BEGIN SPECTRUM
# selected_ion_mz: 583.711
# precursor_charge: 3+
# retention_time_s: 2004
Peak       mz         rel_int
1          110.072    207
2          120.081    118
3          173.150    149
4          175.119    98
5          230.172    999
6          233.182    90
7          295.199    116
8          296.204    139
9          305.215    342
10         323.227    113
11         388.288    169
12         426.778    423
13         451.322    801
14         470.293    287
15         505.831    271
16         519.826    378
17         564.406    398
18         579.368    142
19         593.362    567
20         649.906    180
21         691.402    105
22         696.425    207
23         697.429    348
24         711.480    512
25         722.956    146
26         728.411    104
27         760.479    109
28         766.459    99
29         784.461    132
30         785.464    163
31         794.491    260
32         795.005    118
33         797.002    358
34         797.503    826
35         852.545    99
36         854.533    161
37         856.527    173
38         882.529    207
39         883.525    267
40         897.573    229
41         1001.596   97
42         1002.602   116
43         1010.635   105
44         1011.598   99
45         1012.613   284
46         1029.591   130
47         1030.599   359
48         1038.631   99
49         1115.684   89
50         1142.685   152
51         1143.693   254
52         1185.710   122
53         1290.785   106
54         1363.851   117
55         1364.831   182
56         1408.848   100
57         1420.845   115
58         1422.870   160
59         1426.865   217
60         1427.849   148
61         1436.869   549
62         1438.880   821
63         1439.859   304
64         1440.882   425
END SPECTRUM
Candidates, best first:
1. [TMTpro]-K[TMTpro]DSVFIK[TMTpro] (prob. 99%)
Molecular formula: C63[13C]21H140N12[15N]6O20; Calculated monoisotopic mass: 1748.1018 Da; Cleavages seen: 6 of 6; Protein: SRC kinase signaling inhibitor 1 (Srcin1, Q9QWI6); Taxon: Mus musculus; Order not fixed by the main ion series: none
Identified fragments:
F immonium: 120.081
tag ion: 305.215
b2^2: 426.778
y1: 451.322
b3^2: 470.293
b4^2: 519.826
y2: 564.406
b5^2: 593.362
b6^2: 649.906
y3: 711.480
b2: 852.545
y5: 897.573
y6: 1012.613
b5: 1185.710

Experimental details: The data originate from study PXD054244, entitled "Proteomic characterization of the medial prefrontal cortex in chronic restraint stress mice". Source species: Mus musculus. Sample details: material: medial prefrontal cortex. Proteolytic enzyme: trypsin. Analysis was carried out on Orbitrap Fusion Lumos.